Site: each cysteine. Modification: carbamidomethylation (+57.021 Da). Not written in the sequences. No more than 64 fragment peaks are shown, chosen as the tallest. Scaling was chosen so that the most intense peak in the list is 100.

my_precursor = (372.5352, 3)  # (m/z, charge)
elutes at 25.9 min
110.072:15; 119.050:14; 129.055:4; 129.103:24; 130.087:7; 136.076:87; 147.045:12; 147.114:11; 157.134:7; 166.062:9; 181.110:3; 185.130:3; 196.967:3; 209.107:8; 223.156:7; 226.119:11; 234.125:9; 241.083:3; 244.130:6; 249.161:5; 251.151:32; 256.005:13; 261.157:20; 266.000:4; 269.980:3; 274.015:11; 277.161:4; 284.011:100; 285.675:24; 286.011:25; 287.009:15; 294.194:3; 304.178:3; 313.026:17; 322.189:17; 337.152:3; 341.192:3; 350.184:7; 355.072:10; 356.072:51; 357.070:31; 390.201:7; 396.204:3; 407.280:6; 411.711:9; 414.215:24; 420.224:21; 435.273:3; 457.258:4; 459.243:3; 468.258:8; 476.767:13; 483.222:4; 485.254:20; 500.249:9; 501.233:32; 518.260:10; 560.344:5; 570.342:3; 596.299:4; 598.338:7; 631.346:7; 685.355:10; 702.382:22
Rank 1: YLHAIQENK
Assignment confidence: confident
Modified residues: none; Theoretical neutral mass: 1114.5771 Da; Precursor error: +6.0 ppm; Explained intensity: 54%; Cleavages seen: 8 of 8; Protein: Small integral membrane protein 8 (SMIM8, Q96KF7); Residues: 66-74; Organism: Homo sapiens; Measured neutral mass: 1114.584 Da
Fragment matches:
110.072:15 = imm(H); 119.050:14 = n/a; 129.055:4 = n/a; 129.103:24 = y1-H2O; 130.087:7 = y1-NH3; 136.076:87 = imm(Y); 147.045:12 = n/a; 147.114:11 = y1; 157.134:7 = internal AI-CO; 166.062:9 = n/a; 181.110:3 = internal HA-CO; 185.130:3 = internal AI; 196.967:3 = n/a; 209.107:8 = internal HA; 223.156:7 = internal LH-CO; 226.119:11 = n/a; 234.125:9 = b4-H2O²⁺; 241.083:3 = n/a; 244.130:6 = y2-NH3; 249.161:5 = a2; 251.151:32 = internal LH; 256.005:13 = n/a; 261.157:20 = y2; 266.000:4 = n/a; 269.980:3 = n/a; 274.015:11 = n/a; 277.161:4 = n/a; 284.011:100 = n/a; 285.675:24 = n/a; 286.011:25 = n/a; 287.009:15 = n/a; 294.194:3 = n/a; 304.178:3 = n/a; 313.026:17 = n/a; 322.189:17 = internal LHA; 337.152:3 = n/a; 341.192:3 = n/a; 350.184:7 = n/a; 355.072:10 = n/a; 356.072:51 = n/a; 357.070:31 = n/a; 390.201:7 = y3; 396.204:3 = b3-H2O; 407.280:6 = n/a; 411.711:9 = y7-NH3²⁺; 414.215:24 = b3; 420.224:21 = y7²⁺; 435.273:3 = internal LHAI; 457.258:4 = a4; 459.243:3 = n/a; 468.258:8 = y8-NH3²⁺; 476.767:13 = y8²⁺; 483.222:4 = n/a; 485.254:20 = b4; 500.249:9 = y4-H2O; 501.233:32 = y4-NH3; 518.260:10 = y4; 560.344:5 = n/a; 570.342:3 = a5; 596.299:4 = n/a; 598.338:7 = b5; 631.346:7 = y5; 685.355:10 = y6-NH3; 702.382:22 = y6

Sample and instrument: The sample was sourced from Homo sapiens. Fragmented using HCD.